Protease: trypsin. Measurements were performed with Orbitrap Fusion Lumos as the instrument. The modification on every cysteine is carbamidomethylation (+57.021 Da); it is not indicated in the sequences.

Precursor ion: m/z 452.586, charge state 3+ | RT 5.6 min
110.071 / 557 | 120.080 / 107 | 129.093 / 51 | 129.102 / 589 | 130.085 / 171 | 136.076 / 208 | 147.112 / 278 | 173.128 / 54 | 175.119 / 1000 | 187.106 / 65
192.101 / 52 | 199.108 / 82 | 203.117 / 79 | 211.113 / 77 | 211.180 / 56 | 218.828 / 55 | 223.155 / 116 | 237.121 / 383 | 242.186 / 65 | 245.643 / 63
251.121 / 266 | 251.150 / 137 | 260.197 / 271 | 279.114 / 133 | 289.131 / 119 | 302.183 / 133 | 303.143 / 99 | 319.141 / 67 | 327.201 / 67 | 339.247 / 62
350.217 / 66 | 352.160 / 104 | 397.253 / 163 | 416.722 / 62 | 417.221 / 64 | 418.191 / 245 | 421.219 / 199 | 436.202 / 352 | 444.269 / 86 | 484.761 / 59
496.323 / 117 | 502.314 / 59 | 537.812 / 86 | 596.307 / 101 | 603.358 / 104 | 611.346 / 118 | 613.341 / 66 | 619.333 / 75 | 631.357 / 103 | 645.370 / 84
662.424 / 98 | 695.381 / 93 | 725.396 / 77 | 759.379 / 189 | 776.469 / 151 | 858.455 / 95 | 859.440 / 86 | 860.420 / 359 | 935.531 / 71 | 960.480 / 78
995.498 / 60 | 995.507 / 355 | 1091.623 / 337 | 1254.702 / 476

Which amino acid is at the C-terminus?
K = lysine.

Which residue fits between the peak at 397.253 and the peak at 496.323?
That is a gap of 99.070, so it matches valine (V) (residue mass 99.068).

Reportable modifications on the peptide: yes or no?
No, none to report.

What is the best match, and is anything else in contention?
* TYRPLNDVHIK (high)

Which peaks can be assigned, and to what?
129.102 is y1-H2O, 110.071 is imm(H), 1254.702 is y10, 237.121 is a2, 860.420 is b7, 1091.623 is y9, 147.112 is y1, 260.197 is y2, 136.076 is imm(Y), 421.219 is b3, 130.085 is y1-NH3, 397.253 is y3, 251.150 is HI internal, 611.346 is y5, 496.323 is y4, 223.155 is HI-CO internal, 352.160 is DVH internal, 603.358 is a5, 631.357 is b5, 596.307 is b10-H2O++, 537.812 is y9-NH3++, 725.396 is y6, 211.113 is b3++, 619.333 is y10-NH3++, 935.531 is y8, 350.217 is VHI internal, 613.341 is b5-H2O, 242.186 is y2-H2O, 417.221 is YRP internal